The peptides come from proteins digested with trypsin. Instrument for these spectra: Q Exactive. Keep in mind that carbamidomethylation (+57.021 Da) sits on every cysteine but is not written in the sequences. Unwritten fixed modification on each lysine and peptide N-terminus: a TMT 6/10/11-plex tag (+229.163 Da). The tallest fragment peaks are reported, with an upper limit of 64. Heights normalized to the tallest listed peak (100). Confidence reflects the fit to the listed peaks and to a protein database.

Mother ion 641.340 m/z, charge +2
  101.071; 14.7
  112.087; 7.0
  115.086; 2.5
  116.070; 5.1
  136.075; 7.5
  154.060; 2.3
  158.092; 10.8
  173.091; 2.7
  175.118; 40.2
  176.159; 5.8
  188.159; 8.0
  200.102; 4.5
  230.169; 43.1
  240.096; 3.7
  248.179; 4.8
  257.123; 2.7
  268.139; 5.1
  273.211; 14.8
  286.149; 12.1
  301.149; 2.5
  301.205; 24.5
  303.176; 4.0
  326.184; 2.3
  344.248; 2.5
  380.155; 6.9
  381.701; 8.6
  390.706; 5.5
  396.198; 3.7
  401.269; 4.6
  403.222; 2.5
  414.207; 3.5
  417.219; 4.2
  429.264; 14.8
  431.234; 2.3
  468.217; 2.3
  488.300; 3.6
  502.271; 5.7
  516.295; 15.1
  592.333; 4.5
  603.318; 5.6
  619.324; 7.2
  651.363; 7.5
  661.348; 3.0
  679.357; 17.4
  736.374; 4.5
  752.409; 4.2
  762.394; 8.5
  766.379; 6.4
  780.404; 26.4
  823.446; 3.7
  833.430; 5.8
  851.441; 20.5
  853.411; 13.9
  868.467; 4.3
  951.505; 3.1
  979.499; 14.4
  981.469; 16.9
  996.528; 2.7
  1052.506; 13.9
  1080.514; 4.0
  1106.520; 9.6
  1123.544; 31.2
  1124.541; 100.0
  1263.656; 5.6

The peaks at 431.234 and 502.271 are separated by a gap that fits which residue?
Gap 71.037: alanine (A), residue mass 71.037.

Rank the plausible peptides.
AQSYTAQQR
Estimated probability: 99%

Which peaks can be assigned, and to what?
230.169 = cleaved tag; 175.118 = y1; 780.404 = b5; 301.205 = b1; 851.441 = b6; 679.357 = b4; 981.469 = y8; 516.295 = b3; 273.211 = a1; 429.264 = b2; 101.071 = Q immonium; 979.499 = b7; 853.411 = y7; 286.149 = y2-NH3; 158.092 = y1-NH3; 762.394 = b5-H2O; 651.363 = a4; 136.075 = Y immonium; 112.087 = R-NH3 immonium; 766.379 = y6; 833.430 = b6-H2O; 502.271 = y4; 603.318 = y5; 401.269 = a2; 200.102 = AQ internal; 752.409 = a5; 303.176 = y2; 823.446 = a6; 488.300 = a3; 414.207 = y3-NH3; 951.505 = a7; 661.348 = b4-H2O; 173.091 = TA internal; 257.123 = QQ internal; 301.149 = TAQ internal; 431.234 = y3

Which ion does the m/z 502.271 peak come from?
That's y4 at m/z 502.271, in other words the last 4 residues (AQQR), charge 1+.

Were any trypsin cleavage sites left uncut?
Missed cleavages: none.

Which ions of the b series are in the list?
b1, b2, b3, b4, b5, b6 and b7.

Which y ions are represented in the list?
y1, y2, y3, y4, y5, y6, y7 and y8.